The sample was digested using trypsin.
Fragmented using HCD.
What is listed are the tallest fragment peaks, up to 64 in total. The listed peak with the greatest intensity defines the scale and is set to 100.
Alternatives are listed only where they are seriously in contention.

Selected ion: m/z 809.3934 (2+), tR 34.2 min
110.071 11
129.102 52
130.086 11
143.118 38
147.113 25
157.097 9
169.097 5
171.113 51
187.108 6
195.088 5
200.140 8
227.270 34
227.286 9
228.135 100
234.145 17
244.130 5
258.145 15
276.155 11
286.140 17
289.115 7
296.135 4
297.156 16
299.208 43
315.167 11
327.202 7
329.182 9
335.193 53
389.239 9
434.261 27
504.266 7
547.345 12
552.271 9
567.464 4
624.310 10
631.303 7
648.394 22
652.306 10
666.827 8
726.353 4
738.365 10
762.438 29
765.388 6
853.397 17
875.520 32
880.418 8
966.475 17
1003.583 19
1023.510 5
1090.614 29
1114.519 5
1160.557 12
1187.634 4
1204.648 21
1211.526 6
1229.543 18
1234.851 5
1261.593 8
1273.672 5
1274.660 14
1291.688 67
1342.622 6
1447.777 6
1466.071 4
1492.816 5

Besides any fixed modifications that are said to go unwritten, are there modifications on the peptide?
The answer is no.

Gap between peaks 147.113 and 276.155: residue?
Gap: 129.042 | Match: glutamate (E) | Residue mass: 129.043

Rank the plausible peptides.
GIDATGHIDYADLEK (firm)

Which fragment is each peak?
{"imm(H)": 110.071, "y1-18": 129.102, "y1-17": 130.086, "a2": 143.118, "y1": 147.113, "b2": 171.113, "a3": 258.145, "y2": 276.155, "b3": 286.140, "internal TGH": 296.135, "y3": 389.239, "y4": 504.266, "y9^2": 552.271, "a7": 624.310, "y11^2": 631.303, "b7": 652.306, "y12^2": 666.827, "y6": 738.365, "b8": 765.388, "y7": 853.397, "b9": 880.418, "y8": 966.475, "b11": 1114.519, "y10": 1160.557, "b12-18": 1211.526, "b12": 1229.543, "y11": 1261.593, "b13": 1342.622}